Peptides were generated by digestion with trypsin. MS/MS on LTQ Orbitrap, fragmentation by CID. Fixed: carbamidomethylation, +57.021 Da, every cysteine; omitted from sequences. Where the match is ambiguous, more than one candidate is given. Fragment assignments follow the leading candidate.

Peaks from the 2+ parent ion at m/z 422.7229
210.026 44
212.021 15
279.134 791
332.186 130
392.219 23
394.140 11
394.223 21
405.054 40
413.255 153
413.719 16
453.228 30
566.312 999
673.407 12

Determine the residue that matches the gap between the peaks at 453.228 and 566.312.
Observed difference: 113.084. Matching residue: leucine or isoleucine (L/I). Residue mass: 113.084.

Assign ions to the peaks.
279.134 (y2) | 392.219 (y3) | 453.228 (b4) | 566.312 (b5) | 332.186 (b6^2) | 413.719 (prec-H2O^2)

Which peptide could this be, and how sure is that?
HMALLPY - 90%

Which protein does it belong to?
Small ribosomal subunit protein bS18 (rpsR, P66467), residues 69 to 75.

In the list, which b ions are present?
b4, b5 and b6.

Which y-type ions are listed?
y2 and y3.